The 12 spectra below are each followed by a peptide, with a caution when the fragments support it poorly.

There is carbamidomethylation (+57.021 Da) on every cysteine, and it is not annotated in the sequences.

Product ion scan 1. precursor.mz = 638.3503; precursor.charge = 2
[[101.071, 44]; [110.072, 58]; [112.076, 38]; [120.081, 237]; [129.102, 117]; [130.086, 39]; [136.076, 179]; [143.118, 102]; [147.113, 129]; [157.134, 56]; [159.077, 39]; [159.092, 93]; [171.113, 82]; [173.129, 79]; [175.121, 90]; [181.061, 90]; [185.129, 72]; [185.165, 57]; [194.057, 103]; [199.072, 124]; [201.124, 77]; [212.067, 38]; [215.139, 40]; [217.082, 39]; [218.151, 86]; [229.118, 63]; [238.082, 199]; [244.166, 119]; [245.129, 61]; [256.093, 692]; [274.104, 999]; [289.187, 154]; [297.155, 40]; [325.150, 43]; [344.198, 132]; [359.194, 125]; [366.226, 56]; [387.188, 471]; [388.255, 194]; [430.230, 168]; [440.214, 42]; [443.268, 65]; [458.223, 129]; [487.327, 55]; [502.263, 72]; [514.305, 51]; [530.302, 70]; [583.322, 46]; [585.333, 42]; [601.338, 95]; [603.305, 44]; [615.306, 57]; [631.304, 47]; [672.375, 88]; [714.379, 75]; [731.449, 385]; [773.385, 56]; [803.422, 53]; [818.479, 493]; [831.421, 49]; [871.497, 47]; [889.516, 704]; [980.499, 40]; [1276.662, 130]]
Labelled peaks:
y1: 147.113
y2: 218.151
y3: 289.187
y4: 388.255
y5: 487.327
y7: 731.449
y7++: 366.226
y8: 818.479
y9: 889.516
b2: 217.082
b3: 274.104
b4: 387.188
b5: 458.223
y1-H2O: 129.102
y1-NH3: 130.086
y2-NH3: 201.124
y9-H2O: 871.497
b2-H2O: 199.072
b3-H2O: 256.093
b5-H2O: 440.214
a4: 359.194
a5: 430.230
int(GL-CO): 143.118
int(LA-CO): 157.134
int(AS): 159.077
int(GL): 171.113
int(LA): 185.129
int(PF): 245.129
int(PFV): 344.198
int(PFVV): 443.268
int(PFVVA): 514.305
Imm-F: 120.081
Candidate: (+27.99)-TSGLASPFVVAAK [probable]
Theoretical neutral mass: 1274.6871 Da; Matched intensity: 73%; Protein match: Amino acid permease/ SLC12A domain-containing protein (SMACR_09323, A0A8S8ZNY9); Taxon: Sordaria macrospora; Order not shown by the fragments: T1-S2, P7-F8

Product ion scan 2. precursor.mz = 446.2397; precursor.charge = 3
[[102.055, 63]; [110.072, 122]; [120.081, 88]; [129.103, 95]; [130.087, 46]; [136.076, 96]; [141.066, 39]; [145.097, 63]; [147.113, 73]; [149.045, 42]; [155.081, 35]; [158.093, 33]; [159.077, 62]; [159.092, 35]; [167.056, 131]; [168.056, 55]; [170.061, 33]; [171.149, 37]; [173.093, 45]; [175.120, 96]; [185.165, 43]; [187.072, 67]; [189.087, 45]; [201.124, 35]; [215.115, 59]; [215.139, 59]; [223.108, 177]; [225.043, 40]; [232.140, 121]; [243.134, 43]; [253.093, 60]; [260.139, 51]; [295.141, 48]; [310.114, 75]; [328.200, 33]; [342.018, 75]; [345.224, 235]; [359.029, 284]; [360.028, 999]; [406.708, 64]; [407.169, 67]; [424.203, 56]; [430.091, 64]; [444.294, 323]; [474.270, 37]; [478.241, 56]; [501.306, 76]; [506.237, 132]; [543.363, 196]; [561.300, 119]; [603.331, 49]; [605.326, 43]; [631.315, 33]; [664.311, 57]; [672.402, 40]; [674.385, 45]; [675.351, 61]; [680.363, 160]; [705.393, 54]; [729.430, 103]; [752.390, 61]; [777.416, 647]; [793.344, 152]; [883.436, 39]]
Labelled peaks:
y1: 175.120
y2: 232.140
y3: 345.224
y4: 444.294
y5: 543.363
y6: 672.402
y7: 729.430
b2: 253.093
b3: 310.114
b4: 407.169
b5: 506.237
b7: 664.311
b8: 793.344
y1-NH3: 158.093
y2-NH3: 215.115
y3-NH3: 328.200
b6-H2O++: 295.141
a5: 478.241
Imm-E: 102.055
Imm-H: 110.072
Candidate: HDGPVTGEVVLGR picked at isotope +1 [secure]
Theoretical neutral mass: 1334.6943 Da; Matched intensity: 32%; Protein match: Uncharacterized protein (SMACR_00352, A0A8S8ZGE7); Taxon: Sordaria macrospora; Order not shown by the fragments: H1-D2

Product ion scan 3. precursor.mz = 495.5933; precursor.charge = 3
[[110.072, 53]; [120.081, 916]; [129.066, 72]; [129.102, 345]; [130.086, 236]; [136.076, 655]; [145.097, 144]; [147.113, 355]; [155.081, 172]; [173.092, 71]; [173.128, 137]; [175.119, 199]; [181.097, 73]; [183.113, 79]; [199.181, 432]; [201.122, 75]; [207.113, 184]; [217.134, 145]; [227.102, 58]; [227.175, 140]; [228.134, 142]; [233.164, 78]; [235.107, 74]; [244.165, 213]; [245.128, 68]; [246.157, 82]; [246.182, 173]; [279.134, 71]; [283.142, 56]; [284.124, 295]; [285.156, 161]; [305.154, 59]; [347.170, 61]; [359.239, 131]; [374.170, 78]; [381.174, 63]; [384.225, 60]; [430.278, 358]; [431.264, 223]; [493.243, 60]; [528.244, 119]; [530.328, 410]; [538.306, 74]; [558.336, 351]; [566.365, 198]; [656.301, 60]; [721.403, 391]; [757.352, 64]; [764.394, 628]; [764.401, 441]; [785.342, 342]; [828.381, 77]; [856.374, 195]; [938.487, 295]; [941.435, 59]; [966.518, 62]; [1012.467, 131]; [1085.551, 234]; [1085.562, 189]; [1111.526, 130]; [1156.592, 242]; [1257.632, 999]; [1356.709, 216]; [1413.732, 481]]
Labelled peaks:
y1: 147.113
y2: 246.182
y4: 431.264
y5: 530.328
y9: 938.487
y10: 1085.562
y11: 1156.592
y12: 1257.632
y13: 1356.709
y14: 1413.732
b2: 129.066
b3: 228.134
b8: 785.342
b9: 856.374
y1-H2O: 129.102
y1-NH3: 130.086
a8: 757.352
a9: 828.381
int(TA-CO): 145.097
int(TA-H2O): 155.081
int(TA): 173.092
int(VT-CO): 173.128
int(VT-H2O): 183.113
int(VT): 201.122
int(FS-CO): 207.113
int(FS): 235.107
int(VNA): 285.156
int(AVVN): 384.225
Imm-F: 120.081
Candidate: AGVTAFSEAVVNAVK + a sodium ion in place of a proton (+21.982 Da) (site open) [probable]
Protein match: GB1/RHD3-type G domain-containing protein (SEY1, A0A8S8ZF01); Taxon: Sordaria macrospora

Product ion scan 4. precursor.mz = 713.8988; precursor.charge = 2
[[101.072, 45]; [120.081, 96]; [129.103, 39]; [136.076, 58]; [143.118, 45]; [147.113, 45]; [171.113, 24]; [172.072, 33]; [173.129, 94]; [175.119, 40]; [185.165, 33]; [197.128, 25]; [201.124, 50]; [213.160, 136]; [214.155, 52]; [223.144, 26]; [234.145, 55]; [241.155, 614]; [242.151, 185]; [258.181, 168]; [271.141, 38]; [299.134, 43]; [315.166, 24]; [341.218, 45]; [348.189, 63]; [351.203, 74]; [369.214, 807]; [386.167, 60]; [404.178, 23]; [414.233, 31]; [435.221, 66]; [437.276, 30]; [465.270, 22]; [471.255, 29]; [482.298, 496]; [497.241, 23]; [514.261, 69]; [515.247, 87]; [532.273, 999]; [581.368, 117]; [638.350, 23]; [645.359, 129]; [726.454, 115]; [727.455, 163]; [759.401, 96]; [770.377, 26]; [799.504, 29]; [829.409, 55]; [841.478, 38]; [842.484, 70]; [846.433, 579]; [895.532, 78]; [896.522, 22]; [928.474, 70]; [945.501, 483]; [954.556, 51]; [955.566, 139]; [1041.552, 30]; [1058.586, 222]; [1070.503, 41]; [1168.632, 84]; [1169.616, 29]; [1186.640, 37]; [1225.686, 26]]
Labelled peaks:
y1: 147.113
y2: 234.145
y3: 348.189
y4: 435.221
y5: 532.273
y6: 645.359
y7: 759.401
y8: 846.433
y9: 945.501
y10: 1058.586
y11: 1186.640
b2: 241.155
b3: 369.214
b4: 482.298
b5: 581.368
b8: 895.532
y1-H2O: 129.103
y5-H2O: 514.261
y5-NH3: 515.247
y8-NH3: 829.409
y9-NH3: 928.474
y10-NH3: 1041.552
y11-H2O: 1168.632
y11-NH3: 1169.616
b2-H2O: 223.144
b3-H2O: 351.203
b4-NH3: 465.270
a2: 213.160
a3: 341.218
int(IQ-CO): 214.155
int(IQ): 242.151
int(PSN): 299.134
int(SNL): 315.166
int(PSNS): 386.167
int(LVSN): 414.233
Imm-Q: 101.072
Candidate: (+27.99)-VIQLVSNLPSNSK [favoured]

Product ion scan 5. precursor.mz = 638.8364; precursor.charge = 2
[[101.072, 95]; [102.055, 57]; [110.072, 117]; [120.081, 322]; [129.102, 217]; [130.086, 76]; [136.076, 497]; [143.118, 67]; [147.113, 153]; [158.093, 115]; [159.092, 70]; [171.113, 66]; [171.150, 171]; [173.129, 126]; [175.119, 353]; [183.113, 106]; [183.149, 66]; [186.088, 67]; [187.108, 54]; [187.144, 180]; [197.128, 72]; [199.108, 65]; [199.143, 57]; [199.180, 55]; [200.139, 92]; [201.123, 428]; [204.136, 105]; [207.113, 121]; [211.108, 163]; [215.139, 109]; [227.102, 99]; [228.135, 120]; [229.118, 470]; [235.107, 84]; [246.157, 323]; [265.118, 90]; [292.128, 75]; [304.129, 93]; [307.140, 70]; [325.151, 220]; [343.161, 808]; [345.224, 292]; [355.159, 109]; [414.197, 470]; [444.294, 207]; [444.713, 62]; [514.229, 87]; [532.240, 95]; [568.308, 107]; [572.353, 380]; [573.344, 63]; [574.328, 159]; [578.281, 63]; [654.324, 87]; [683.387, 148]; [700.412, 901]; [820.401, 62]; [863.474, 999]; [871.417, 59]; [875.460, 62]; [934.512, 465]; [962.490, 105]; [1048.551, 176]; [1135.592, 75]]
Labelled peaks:
y1: 175.119
y2: 246.157
y3: 345.224
y4: 444.294
y5: 572.353
y6: 700.412
y7: 863.474
y8: 934.512
y9: 1048.551
b2: 229.118
b3: 343.161
b4: 414.197
y1-NH3: 158.093
y6-NH3: 683.387
b2-H2O: 211.108
b3-H2O: 325.151
a2: 201.123
int(VA-CO): 143.118
int(VA): 171.113
int(VV-CO): 171.150
int(NA): 186.088
int(VV): 199.143
int(LN-CO): 200.139
int(AY-CO): 207.113
int(LN): 228.135
int(AY): 235.107
int(YQ): 292.128
Imm-Q: 101.072
Imm-Y: 136.076
Candidate: (+27.99)-SLNAYQQVVAR [favoured]; else S(+27.99)LNAYQQVVAR [outside chance]
Protein match: glutamine--fructose-6-phosphate transaminase (isomerizing) (SMACR_00314, A0A8S9A5X9); Taxon: Sordaria macrospora

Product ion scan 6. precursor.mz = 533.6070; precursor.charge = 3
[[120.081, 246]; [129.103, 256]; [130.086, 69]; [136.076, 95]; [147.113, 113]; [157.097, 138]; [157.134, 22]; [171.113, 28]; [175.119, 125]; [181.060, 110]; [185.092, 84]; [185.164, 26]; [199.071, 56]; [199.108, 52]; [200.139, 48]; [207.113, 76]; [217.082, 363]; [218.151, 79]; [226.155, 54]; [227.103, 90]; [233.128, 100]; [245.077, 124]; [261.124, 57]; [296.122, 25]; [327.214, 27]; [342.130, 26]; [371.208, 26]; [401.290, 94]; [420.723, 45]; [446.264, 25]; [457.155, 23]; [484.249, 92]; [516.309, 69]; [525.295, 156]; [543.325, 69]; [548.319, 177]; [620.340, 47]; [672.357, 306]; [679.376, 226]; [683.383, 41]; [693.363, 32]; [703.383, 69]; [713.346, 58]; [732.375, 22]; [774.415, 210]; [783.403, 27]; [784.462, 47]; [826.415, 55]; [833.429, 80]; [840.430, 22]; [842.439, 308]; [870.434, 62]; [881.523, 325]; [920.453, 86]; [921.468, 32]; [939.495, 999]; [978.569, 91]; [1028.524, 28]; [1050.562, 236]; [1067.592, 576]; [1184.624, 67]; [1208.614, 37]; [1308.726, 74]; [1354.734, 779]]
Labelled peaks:
y1: 147.113
y2: 218.151
y4: 446.264
y6: 672.357
y10: 1028.524
y11: 1184.624
y13: 1354.734
b2: 245.077
b8: 826.415
y1-H2O: 129.103
y1-NH3: 130.086
y2-H2O: 200.139
a2: 217.082
int(GIR): 327.214
int(PES(+27.99)): 342.130
Candidate: DEGIRPGTTPES(+27.99)LAK [probable]
Theoretical neutral mass: 1597.7948 Da; Matched intensity: 29%; Protein match: 3-ketoacyl-CoA thiolase (SMACR_07268, A0A8S8ZS70); Taxon: Sordaria macrospora; Order not shown by the fragments: D1-E2, G3-I4, P6-T8, P10-E11, S12-L13

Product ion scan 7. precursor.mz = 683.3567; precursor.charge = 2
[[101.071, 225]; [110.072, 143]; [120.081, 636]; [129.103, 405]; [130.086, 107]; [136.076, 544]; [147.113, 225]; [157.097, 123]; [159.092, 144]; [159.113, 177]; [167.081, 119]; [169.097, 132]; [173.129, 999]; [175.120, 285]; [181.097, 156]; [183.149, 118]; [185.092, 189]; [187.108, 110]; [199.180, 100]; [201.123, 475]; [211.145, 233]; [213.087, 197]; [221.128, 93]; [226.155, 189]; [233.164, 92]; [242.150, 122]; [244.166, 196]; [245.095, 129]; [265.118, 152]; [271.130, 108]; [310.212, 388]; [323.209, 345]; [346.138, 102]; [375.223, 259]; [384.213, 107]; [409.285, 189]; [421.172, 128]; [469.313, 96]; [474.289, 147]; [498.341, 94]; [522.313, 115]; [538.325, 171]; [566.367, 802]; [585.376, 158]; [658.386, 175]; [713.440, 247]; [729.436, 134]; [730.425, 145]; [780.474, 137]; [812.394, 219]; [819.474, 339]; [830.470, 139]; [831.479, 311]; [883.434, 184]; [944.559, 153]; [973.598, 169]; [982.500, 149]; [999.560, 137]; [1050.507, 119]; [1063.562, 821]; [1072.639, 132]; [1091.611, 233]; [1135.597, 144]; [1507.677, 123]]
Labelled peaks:
y1: 175.120
y4: 498.341
y5: 585.376
y7: 819.474
y9: 1063.562
b2: 187.108
y9-CH4SO: 999.560
b2-H2O: 169.097
a2: 159.113
Imm-F: 120.081
Candidate: SVDPM(+15.99)SFSPIIR picked at isotope +1 [probable]
Theoretical neutral mass: 1363.6806 Da; Matched intensity: 20%; Protein match: RTA1 domain protein (SMACR_03520, A0A8S9A5E0); Taxon: Sordaria macrospora; Order not shown by the fragments: S1-V2, P4-M5, S6-F7, P9-I11

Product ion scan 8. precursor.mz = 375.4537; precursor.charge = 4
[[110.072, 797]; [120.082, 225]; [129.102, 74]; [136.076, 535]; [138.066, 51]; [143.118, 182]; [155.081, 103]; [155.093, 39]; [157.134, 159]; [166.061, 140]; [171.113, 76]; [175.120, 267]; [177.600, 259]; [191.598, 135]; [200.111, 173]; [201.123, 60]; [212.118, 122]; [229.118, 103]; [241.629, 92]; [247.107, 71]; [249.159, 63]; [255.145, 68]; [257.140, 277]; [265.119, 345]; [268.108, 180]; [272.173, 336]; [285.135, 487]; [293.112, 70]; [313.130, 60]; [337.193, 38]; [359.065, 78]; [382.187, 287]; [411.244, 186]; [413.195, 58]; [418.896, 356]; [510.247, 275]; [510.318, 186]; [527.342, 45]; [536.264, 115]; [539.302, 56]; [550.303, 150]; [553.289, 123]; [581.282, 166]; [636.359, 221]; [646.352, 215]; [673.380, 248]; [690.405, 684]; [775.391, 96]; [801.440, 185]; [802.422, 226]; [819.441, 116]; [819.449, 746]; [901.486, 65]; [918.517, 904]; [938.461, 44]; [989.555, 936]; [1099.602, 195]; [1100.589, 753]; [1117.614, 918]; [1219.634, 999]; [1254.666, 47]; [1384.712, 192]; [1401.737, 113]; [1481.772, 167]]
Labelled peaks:
y1: 175.120
y2: 272.173
y4: 527.342
y5: 690.405
y6: 819.449
y7: 918.517
y8: 989.555
y9: 1117.614
y10: 1254.666
y10+++: 418.896
y11: 1401.737
b3: 382.187
b3++: 191.598
b4: 510.247
b5: 581.282
b9++: 536.264
y2-NH3: 255.145
y3-NH3: 411.244
y4-NH3: 510.318
y5-NH3: 673.380
y5-NH3++: 337.193
y6-H2O: 801.440
y6-NH3: 802.422
y7-NH3: 901.486
y9-H2O: 1099.602
y9-NH3: 1100.589
y9-H2O++: 550.303
y11-NH3: 1384.712
a5: 553.289
int(AV-CO): 143.118
int(AV): 171.113
int(VE-CO): 201.123
int(VE): 229.118
int(FH-CO): 257.140
int(EY-CO): 265.119
int(FH): 285.135
int(EY): 293.112
int(FHQ): 413.195
Imm-H: 110.072
Imm-F: 120.082
Imm-Y: 136.076
Candidate: PFHQAVEYVRPR [secure]
Theoretical neutral mass: 1497.7841 Da; Matched intensity: 77%; Protein match: alcohol dehydrogenase (SMACR_02442, A0A8S8ZTK0); Taxon: Sordaria macrospora; Order not shown by the fragments: none

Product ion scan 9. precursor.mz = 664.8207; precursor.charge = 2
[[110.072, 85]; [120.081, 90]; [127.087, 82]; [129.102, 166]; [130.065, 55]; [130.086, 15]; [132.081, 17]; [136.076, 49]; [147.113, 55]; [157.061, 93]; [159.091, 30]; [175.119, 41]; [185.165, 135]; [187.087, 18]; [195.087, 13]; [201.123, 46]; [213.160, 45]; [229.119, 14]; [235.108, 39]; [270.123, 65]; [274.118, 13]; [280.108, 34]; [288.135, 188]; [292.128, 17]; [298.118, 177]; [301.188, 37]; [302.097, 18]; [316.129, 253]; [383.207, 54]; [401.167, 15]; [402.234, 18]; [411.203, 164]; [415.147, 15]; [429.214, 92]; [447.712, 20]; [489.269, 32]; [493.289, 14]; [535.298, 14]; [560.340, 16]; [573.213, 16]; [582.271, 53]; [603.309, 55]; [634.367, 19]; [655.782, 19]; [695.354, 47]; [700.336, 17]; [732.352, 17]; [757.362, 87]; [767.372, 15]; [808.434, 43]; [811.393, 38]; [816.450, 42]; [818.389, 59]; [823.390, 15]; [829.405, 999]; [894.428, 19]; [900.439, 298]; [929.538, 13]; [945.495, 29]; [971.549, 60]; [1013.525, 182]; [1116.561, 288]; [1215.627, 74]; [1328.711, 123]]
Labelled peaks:
y1: 147.113
y3: 301.188
y4: 402.234
y5: 489.269
y6: 603.309
y7: 732.352
y8: 829.405
y9: 900.439
y10: 1013.525
b2: 316.129
b3: 429.214
y1-H2O: 129.102
y1-NH3: 130.086
y8-H2O: 811.393
b2-H2O: 298.118
b3-H2O: 411.203
a2: 288.135
Imm-W: 159.091
Candidate: EWLAPENSTGPK [probable]
Theoretical neutral mass: 1327.6408 Da; Matched intensity: 57%; Protein match: 3-dehydrosphinganine reductase (SMACR_06713, A0A8S8ZV99); Taxon: Sordaria macrospora; Order not shown by the fragments: E1-W2, G10-P11

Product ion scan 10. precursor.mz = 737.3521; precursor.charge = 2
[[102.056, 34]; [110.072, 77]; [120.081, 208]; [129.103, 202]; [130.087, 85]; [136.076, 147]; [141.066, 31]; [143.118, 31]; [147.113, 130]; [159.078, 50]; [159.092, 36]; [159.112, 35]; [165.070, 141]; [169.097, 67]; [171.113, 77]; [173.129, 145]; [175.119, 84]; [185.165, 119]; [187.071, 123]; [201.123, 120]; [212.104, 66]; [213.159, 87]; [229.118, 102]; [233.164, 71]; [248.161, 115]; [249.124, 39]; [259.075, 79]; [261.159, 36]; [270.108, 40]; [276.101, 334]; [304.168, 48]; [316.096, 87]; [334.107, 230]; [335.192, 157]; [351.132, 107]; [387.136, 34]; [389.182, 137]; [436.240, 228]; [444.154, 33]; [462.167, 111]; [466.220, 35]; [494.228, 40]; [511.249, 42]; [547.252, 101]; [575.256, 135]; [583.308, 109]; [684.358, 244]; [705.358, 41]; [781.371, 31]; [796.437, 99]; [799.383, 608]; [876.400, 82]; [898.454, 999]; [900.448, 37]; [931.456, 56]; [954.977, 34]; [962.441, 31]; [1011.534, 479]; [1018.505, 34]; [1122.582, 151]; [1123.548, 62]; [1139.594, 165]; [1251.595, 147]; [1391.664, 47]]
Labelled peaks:
y1: 147.113
y2: 248.161
y3: 335.192
y4: 436.240
y5: 583.308
y6: 684.358
y7: 799.383
y8: 898.454
y9: 1011.534
y10: 1139.594
b2: 187.071
b3: 334.107
b4: 462.167
y1-H2O: 129.103
y1-NH3: 130.087
y7-H2O: 781.371
b3-CH4SO: 270.108
b3-H2O: 316.096
b4-H2O: 444.154
b5-CH4SO: 511.249
a2: 159.078
int(LV-CO): 185.165
int(LV): 213.159
int(TF): 249.124
int(M(+15.99)Q): 276.101
Imm-E: 102.056
Imm-F: 120.081
Candidate: GEM(+15.99)QLVDTFTSTK picked at isotope +1 [secure]
Theoretical neutral mass: 1471.6865 Da; Matched intensity: 64%; Protein match: Uncharacterized protein (SMACR_05894, A0A8S8ZXQ6); Taxon: Sordaria macrospora; Order not shown by the fragments: G1-E2

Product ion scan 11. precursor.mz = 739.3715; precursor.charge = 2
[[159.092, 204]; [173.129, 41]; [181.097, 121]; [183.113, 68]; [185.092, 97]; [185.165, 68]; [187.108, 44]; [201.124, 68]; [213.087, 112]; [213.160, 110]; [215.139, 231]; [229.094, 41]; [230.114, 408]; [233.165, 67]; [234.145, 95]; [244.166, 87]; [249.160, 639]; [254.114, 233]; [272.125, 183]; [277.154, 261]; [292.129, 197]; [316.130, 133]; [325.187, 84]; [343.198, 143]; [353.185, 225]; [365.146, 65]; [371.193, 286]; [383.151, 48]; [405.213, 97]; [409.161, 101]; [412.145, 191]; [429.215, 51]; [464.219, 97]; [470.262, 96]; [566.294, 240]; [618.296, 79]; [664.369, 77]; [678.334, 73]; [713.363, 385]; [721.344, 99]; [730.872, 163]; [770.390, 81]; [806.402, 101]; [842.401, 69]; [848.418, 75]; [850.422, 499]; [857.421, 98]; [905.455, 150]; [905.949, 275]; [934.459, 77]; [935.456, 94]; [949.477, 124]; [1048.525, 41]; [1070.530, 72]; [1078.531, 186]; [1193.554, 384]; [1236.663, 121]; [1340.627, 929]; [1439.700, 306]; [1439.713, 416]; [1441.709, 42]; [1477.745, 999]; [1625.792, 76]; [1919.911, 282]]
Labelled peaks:
y3: 405.213
y7: 850.422
y8: 949.477
y9: 1078.531
Candidate: GEVLEVAKDMETR picked at isotope +1 [uncertain]

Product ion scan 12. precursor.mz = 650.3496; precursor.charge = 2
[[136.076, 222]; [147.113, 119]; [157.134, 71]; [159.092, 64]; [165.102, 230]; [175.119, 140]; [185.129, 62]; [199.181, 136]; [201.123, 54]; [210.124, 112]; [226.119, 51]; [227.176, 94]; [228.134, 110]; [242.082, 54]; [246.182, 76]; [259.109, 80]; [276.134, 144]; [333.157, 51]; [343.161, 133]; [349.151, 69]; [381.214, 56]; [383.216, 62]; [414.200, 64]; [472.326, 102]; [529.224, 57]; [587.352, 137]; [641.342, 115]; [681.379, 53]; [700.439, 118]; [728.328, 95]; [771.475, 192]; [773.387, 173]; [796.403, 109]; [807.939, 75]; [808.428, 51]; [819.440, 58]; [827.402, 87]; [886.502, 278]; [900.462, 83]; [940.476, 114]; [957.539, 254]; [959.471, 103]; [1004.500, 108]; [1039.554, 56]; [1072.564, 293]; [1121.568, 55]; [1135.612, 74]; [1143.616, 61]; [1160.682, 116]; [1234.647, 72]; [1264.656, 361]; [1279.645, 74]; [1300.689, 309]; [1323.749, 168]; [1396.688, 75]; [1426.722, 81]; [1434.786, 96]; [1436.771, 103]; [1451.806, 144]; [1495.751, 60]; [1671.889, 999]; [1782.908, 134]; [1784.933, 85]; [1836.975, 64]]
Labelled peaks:
y1: 175.119
y4: 472.326
y5: 587.352
y6: 700.439
y7: 771.475
y8: 886.502
y9: 957.539
y10: 1072.564
y11: 1143.616
b2: 228.134
b3: 343.161
b4: 414.200
b5: 529.224
b2-H2O: 210.124
precursor-H2O++: 641.342
Candidate: (+27.99)-KADADAIDLIAR [uncertain]; else K(+27.99)ADADAIDLIAR [outside chance]
Protein match: Protein kinase domain-containing protein (SMACR_04408, A0A8S8ZN98); Taxon: Sordaria macrospora

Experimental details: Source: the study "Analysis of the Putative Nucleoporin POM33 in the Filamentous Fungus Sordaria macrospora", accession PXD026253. This one is from Sordaria macrospora. Mycelium grown 3 d in liquid BMM; anti-TagRFP-T immunoprecipitation on Protein G Dynabeads; SDS-PAGE, lanes cut into 4 pieces, tryptic in-gel digestion, C18 StageTips; nanoLC C18 94 min gradient, Q Exactive HF, top10 HCD DDA; MaxQuant LFQ. Digested with trypsin. Acquisition was done on Q Exactive HF. Multiply charged fragments may be listed at their singly charged m/z, since the data were charge-deconvoluted.